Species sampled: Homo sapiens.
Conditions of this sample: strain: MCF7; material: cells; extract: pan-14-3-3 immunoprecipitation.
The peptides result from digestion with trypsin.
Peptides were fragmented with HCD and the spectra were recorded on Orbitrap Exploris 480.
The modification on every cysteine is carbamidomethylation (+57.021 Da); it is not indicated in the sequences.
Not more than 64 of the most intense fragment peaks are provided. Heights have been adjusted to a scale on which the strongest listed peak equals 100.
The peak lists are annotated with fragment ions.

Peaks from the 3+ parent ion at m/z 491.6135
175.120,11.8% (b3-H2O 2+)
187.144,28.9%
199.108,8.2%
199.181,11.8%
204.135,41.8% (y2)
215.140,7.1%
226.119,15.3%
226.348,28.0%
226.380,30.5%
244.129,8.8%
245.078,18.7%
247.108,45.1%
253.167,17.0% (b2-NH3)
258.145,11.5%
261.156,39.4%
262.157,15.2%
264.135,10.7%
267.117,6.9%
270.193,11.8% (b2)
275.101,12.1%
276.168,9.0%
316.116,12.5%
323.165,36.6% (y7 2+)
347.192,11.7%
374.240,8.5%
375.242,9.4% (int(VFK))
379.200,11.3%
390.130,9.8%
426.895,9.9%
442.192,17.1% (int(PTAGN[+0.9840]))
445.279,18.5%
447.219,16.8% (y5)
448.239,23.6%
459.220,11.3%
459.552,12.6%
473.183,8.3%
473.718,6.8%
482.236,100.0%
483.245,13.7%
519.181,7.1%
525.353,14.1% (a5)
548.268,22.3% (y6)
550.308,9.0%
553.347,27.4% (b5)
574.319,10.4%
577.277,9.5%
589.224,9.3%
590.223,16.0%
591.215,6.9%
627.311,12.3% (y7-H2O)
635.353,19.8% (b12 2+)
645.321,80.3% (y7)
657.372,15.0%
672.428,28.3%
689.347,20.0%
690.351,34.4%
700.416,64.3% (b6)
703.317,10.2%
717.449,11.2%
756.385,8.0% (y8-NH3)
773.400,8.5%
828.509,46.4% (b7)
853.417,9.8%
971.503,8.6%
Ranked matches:
* IRPSVFKPTAGN[+0.9840]GK, 0.98
Chemical formula: C66H109N19O19; Theoretical neutral mass: 1471.8147 Da; Error: +2.7 ppm; Cleavages seen: 7 of 13; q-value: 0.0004